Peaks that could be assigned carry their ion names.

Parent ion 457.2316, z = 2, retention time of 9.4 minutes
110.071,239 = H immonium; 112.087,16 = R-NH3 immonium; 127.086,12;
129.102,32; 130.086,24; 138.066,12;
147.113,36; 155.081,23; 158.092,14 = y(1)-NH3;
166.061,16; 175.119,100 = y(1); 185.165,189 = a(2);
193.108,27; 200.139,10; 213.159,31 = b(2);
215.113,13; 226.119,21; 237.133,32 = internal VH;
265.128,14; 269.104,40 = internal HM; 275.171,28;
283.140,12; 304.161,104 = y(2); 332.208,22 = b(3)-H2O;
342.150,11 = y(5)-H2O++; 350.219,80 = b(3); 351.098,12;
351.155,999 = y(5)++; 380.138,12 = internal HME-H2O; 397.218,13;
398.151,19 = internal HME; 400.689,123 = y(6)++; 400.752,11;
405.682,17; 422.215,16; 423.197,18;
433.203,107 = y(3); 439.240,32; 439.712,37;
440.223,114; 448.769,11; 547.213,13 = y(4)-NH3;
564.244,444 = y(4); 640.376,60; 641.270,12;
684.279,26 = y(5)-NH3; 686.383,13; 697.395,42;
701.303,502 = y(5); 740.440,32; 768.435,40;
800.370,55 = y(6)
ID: LVHMEER
Match probability: 0.99
Also possible: n/a
Calculated mass: 912.4487 Da
Intensity explained: 81%
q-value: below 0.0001
Protein: Chaperone protein ClpB (clpB, B2UQD4)
Species: Akkermansia muciniphila
Apparently also in the isolation window: LRAAIDGAK (2+, m/z 457.77): 147.113 = y(1) | 275.171 = y(3) | 640.376 = b(6) | 697.395 = b(7) | 768.435 = b(8)

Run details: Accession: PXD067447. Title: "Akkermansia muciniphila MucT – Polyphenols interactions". The specimen is from Akkermansia muciniphila ATCC BAA-835. Experimental condition: strain: MucT (ATCC BAA-835); material: cells; medium: basal medium; treatment: vehicle control; time: 21 h. The protein sample was treated with trypsin for digestion. Instrument = Orbitrap Exploris 480; fragmentation = HCD.